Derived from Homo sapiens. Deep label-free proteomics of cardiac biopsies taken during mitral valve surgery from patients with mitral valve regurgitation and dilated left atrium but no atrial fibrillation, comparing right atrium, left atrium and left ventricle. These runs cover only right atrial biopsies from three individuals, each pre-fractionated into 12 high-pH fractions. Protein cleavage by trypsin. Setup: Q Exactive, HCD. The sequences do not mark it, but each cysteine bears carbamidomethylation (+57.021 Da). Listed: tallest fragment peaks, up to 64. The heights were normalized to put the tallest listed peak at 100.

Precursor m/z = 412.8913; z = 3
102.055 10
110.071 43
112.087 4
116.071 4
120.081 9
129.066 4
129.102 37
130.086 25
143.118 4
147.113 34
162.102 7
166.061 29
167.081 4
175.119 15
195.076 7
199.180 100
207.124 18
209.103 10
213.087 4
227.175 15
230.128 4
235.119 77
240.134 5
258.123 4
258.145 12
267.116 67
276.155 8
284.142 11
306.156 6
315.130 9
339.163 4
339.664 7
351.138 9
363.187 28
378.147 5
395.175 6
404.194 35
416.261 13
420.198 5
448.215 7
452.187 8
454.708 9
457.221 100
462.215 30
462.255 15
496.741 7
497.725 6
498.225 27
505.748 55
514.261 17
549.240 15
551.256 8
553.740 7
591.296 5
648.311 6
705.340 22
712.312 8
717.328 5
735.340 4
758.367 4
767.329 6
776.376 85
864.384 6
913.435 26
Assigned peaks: y(8)(2+) (457.22); a(2) (199.18); y(7) (776.38); internal PH (235.12); y(9)(2+) (505.75); immonium H (110.07); y(1)-18 (129.10); y(1) (147.11); y(3) (363.19); y(8) (913.44); y(1)-17 (130.09); y(6) (705.34); internal PH-28 (207.12); internal PHANE (549.24); b(2) (227.18); y(4) (462.26); y(2)-18 (258.15); immonium E (102.06); internal HA (209.10); internal ANE (315.13); internal HANE (452.19); y(2) (276.16); y(9)-18(2+) (496.74); y(8)-18(2+) (448.22); internal PHANEV (648.31); internal PHA (306.16); y(5) (591.30); internal PHAN (420.20); y(7)-18 (758.37)
Hits: {"LLPHANEVSQ[Deamidated]K": "99%"}
Elemental formula: C54H89N15O18; Share of listed intensity explained: 67%; Backbone bonds with an ion: 9 of 10; Protein: Apolipoprotein A-IV (APOA4, P06727); Neutral mass: 1235.652 Da; Stretches of unproven order: none